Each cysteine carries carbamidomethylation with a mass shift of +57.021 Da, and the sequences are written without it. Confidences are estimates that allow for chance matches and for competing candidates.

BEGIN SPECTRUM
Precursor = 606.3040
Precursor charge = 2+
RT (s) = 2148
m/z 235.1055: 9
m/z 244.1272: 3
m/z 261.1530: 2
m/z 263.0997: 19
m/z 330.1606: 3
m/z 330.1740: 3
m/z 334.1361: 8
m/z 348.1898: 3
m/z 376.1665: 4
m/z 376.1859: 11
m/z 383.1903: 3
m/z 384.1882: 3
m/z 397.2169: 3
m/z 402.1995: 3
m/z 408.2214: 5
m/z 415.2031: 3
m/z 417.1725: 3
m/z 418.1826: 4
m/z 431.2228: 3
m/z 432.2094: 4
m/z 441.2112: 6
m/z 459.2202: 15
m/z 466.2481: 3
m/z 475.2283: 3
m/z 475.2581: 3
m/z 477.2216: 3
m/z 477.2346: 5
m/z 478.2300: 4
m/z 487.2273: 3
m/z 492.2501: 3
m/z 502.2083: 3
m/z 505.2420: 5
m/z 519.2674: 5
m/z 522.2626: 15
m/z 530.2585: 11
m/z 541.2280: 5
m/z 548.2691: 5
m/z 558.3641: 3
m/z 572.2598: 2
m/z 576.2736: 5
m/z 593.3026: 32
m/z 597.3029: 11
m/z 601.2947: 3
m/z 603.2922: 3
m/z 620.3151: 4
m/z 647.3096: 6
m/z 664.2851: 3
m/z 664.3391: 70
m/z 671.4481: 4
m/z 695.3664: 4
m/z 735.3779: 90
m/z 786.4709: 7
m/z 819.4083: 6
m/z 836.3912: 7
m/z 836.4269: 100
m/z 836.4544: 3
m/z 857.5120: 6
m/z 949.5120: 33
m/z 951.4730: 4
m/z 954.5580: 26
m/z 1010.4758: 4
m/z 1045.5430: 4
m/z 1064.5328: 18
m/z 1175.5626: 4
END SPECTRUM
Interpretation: FDLTAAANFNK [secure, 99%]
Modified residues: none
Chemical formula: C55H82N14O17
Theoretical neutral mass: 1210.5982 Da
Precursor error: -4.0 ppm
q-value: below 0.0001
Protein's organism: Caulobacter vibrioides
Observed mass: 1210.593 Da
Explained peaks: 235.1055 -> a2 | 244.1272 -> y2-NH3 | 261.1530 -> y2 | 263.0997 -> b2 | 348.1898 -> a3 | 376.1859 -> b3 | 408.2214 -> y3 | 459.2202 -> b4-H2O | 466.2481 -> y9-H2O(2+) | 475.2581 -> y9(2+) | 477.2346 -> b4 | 505.2420 -> y4-NH3 | 522.2626 -> y4 | 530.2585 -> b5-H2O | 548.2691 -> b5 | 576.2736 -> y5-NH3 | 593.3026 -> y5 | 597.3029 -> precursor-H2O(2+) | 601.2947 -> b6-H2O | 647.3096 -> y6-NH3 | 664.3391 -> y6 | 735.3779 -> y7 | 819.4083 -> y8-NH3 | 836.4269 -> y8 | 949.5120 -> y9 | 951.4730 -> b9 | 1064.5328 -> y10
Likely interfering peptide: EGAPADLVAQLK, charge 2, m/z 606.33; its peaks: 541.2280 -> b6 | 671.4481 -> y6 | 786.4709 -> y7 | 857.5120 -> y8 | 954.5580 -> y9

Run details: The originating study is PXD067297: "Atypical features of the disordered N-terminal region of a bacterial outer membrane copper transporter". Taxonomy: Caulobacter vibrioides NA1000. Sample conditions: strain: NA1000; medium: PYE. Digestion was done with trypsin. Note that the instrument was timsTOF Pro.